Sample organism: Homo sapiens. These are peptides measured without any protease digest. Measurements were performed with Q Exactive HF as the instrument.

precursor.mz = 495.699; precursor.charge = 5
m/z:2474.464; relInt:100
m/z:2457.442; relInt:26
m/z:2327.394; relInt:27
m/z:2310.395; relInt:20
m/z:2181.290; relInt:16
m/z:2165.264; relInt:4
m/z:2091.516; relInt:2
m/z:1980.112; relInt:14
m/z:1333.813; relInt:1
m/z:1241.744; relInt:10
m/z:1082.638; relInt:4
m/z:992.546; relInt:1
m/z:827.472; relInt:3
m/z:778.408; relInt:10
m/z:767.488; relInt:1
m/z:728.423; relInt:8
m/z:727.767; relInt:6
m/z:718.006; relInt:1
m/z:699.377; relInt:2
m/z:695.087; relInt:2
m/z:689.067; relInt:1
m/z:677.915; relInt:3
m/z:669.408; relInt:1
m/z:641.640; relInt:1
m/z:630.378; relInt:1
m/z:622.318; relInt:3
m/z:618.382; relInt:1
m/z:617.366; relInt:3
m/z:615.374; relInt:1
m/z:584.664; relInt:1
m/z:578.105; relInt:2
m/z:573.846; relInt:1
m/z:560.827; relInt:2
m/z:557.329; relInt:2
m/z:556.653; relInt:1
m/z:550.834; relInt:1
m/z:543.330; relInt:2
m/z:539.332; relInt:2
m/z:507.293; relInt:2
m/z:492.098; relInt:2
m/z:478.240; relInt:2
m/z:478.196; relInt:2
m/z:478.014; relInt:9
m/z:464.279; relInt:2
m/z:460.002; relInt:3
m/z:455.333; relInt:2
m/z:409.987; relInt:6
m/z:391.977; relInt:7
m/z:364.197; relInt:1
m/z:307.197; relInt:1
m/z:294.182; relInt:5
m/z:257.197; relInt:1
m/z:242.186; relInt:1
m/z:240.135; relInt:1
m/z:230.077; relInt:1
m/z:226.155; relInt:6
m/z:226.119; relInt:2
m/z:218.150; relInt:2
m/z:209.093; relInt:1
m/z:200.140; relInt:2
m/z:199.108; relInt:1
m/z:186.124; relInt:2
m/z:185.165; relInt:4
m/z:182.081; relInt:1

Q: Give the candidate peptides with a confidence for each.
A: TARRKDAKSVKIKKNKDNVKF
Match confidence: confident

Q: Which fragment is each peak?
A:
294.18	y2
307.20	b5++
464.28	b8++
492.10	p-H2O^5
507.29	y4
557.33	b10++
560.83	y9++
617.37	y10++
618.38	b16+++
622.32	y5
669.41	b12-NH3++
677.92	b12++
727.77	b19+++
728.42	b6
992.55	y8
1082.64	b19-NH3++
1241.74	b11
2181.29	b19
2474.46	p

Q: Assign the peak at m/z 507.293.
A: m/z 507.293 is assigned as y4, that is, the last 4 residues (NVKF), charge 1+.